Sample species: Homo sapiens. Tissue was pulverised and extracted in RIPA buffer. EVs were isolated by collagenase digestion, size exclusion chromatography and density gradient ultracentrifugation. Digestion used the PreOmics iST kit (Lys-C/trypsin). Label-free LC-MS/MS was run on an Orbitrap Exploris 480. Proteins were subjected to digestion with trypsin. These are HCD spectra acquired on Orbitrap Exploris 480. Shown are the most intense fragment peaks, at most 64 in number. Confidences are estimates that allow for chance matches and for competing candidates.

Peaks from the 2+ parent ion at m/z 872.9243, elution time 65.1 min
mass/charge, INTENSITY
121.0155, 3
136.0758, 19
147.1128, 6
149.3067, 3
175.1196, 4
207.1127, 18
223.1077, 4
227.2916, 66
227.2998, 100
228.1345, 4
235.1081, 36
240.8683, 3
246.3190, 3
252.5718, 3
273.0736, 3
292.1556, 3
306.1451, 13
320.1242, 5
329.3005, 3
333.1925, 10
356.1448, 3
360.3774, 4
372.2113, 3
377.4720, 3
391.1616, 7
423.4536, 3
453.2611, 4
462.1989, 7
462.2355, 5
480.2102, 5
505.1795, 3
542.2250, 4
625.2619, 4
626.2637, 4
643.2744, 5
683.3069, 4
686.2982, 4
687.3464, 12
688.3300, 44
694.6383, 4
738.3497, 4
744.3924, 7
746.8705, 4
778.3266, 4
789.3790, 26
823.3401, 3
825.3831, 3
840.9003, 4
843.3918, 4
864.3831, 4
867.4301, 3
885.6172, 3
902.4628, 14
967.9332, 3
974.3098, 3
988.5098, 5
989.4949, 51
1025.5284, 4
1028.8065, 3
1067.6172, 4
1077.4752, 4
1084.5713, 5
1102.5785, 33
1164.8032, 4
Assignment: YAASSYLSLTPEQ[+0.9840]WK [0.99]
Molecular formula: C81H117N17O26
Calculated monoisotopic mass: 1743.8356 Da
Precursor error: -0.9 ppm
Share of listed intensity explained: 50%
Bond coverage: 11 of 14
Ion assignments: imm Y (136.08), y1 (147.11), a2 (207.11), b2 (235.11), b3 (306.15), y2 (333.19), internal-PEQ[+0.9840] (356.14), b5-H2O (462.20), y3 (462.24), b5 (480.21), internal-PEQ[+0.9840]W (542.23), b6-H2O (625.26), b6 (643.27), y5 (688.33), b7-H2O (738.35), y13-H2O++ (746.87), y6 (789.38), b8-H2O (825.38), b8 (843.39), y7 (902.46), y8 (989.49), y9-H2O (1084.57), y9 (1102.58)